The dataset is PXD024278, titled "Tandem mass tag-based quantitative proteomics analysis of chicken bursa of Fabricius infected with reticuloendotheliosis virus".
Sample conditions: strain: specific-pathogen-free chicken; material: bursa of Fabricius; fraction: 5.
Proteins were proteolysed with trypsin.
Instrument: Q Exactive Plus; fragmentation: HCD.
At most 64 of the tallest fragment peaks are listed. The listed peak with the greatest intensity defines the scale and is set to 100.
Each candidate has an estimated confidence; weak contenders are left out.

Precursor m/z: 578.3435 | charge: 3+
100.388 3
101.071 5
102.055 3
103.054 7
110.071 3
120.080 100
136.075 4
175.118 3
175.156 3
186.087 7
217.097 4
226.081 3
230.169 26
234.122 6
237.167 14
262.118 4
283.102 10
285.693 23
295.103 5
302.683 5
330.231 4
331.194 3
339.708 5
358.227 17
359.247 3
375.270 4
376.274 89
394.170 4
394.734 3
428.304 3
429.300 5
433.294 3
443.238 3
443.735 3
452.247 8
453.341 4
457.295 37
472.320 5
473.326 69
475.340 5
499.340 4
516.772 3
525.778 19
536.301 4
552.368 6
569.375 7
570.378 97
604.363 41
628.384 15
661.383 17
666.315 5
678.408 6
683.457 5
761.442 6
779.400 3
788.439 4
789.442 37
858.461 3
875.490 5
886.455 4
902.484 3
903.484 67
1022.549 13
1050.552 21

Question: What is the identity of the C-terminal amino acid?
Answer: Lysine, written K.

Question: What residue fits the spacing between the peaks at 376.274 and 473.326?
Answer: The separation is 97.052, consistent with proline (P) at residue mass 97.053.

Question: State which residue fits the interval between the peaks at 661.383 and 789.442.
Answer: Peak-to-peak difference 128.059; matches glutamine (Q), residue mass 128.059.

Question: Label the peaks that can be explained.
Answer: 101.071 Q immonium | 120.080 F immonium | 186.087 GQ internal | 230.169 cleaved tag | 234.122 NF-CO internal | 237.167 y2++ | 262.118 NF internal | 285.693 y3++ | 330.231 a1 | 358.227 b1 | 359.247 y1-NH3 | 376.274 y1 | 429.300 a2 | 457.295 b2 | 473.326 y2 | 552.368 y3-H2O | 570.378 y3 | 604.363 b3 | 661.383 b4 | 683.457 y4 | 761.442 a5 | 789.442 b5 | 875.490 a6 | 886.455 b6-NH3 | 903.484 b6 | 1050.552 b7

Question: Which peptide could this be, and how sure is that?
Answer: (tmt)-QVFGQNFIPPK(tmt)
How sure: 0.99
Another precursor seems to contribute: (tmt)-VVAEPVELSQEFR (3+, m/z 577.99): 175.118 y1 | 428.304 b2 | 499.340 b3 | 628.384 b4 | 666.315 y5 | 779.400 y6